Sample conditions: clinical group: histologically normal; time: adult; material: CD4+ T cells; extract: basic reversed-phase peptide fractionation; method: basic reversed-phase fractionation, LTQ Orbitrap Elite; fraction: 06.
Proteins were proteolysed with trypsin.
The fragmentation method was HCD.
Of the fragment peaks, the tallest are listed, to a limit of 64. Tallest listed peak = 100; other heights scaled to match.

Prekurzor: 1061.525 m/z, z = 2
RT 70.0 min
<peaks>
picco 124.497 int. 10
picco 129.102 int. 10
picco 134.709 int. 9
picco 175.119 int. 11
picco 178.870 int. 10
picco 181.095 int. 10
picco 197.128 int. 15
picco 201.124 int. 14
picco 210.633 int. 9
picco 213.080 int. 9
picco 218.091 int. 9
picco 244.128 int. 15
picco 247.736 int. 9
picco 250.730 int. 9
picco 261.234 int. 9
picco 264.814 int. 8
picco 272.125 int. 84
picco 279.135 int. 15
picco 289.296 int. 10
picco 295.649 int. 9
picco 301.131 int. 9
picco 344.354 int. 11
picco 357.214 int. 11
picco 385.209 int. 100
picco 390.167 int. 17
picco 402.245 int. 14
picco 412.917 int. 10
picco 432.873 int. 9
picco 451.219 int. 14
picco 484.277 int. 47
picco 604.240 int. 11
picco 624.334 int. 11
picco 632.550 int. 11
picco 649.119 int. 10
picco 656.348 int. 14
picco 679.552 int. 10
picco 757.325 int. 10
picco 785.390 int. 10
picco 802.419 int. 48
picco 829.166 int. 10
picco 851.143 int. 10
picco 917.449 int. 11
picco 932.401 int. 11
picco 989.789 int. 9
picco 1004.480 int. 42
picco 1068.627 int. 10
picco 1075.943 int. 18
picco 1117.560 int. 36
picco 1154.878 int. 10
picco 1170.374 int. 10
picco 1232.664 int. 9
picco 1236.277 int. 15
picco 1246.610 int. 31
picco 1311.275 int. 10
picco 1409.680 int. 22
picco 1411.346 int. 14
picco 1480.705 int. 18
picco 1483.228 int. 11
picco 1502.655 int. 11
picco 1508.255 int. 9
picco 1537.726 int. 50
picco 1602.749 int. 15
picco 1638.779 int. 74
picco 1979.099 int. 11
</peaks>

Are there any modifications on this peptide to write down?
Yes, carbamylation on the N-terminus.

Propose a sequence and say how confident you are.
1. [Carbamyl]-DLLVTGAYEISDQSGGAGGLR (prob. 0.99)

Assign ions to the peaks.
y1: 175.119
y4: 402.245
y9: 802.419
y10: 917.449
y11: 1004.480
y12: 1117.560
y13: 1246.610
y14: 1409.680
y15: 1480.705
y16: 1537.726
y17: 1638.779
b2: 272.125
b3: 385.209
b4: 484.277
y8-18: 656.348
y9-17: 785.390
b6-18: 624.334
a2: 244.128
a3: 357.214
int VT: 201.124

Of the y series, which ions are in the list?
y1, y4, y9, y10, y11, y12, y13, y14, y15, y16 and y17.

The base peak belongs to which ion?
The ion at m/z 385.209 is b3, corresponding to the first 3 residues (DLL), charge 1+.